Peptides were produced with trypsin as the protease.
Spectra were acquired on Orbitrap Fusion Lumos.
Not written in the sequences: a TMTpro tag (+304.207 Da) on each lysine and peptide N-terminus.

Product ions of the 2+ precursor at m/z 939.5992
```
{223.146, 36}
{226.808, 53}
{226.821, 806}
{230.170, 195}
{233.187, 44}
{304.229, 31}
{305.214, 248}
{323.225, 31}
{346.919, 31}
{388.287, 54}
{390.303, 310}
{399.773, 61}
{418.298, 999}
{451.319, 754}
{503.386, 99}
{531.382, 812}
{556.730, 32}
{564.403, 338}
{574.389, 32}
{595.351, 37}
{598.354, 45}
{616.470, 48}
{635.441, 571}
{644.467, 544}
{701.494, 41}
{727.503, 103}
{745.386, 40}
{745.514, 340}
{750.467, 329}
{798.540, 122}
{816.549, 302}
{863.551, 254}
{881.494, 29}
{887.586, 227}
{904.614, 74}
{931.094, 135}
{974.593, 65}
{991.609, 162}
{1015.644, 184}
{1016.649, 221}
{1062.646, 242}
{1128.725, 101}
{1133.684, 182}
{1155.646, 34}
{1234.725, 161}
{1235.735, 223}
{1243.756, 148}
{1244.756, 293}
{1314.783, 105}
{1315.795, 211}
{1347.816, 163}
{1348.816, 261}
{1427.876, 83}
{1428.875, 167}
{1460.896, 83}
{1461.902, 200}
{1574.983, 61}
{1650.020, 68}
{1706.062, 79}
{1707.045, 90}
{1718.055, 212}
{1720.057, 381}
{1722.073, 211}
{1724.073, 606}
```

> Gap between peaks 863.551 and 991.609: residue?
With a residue mass of 128.059, glutamine (Q) matches the gap of 128.058.

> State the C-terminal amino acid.
Lysine, symbol K.

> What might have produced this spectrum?
LILTAAQLDALK (secure)

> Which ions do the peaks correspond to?
451.319 = y1, 564.403 = y2, 635.441 = y3, 750.467 = y4, 863.551 = y5, 991.609 = y6, 1062.646 = y7, 1133.684 = y8, 1234.725 = y9, 1347.816 = y10, 1460.896 = y11, 418.298 = b1, 531.382 = b2, 644.467 = b3, 745.514 = b4, 816.549 = b5, 887.586 = b6, 1015.644 = b7, 1128.725 = b8, 1243.756 = b9, 1314.783 = b10, 1427.876 = b11, 727.503 = b4-H2O, 798.540 = b5-H2O, 390.303 = a1, 503.386 = a2, 616.470 = a3, 305.214 = whole tag, 1016.649 = b7 isotope, 1235.735 = y9 isotope, 1348.816 = y10 isotope

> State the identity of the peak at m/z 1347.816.
m/z 1347.816 is labelled y10, which refers to the last 10 residues (LTAAQLDALK), charge 1+.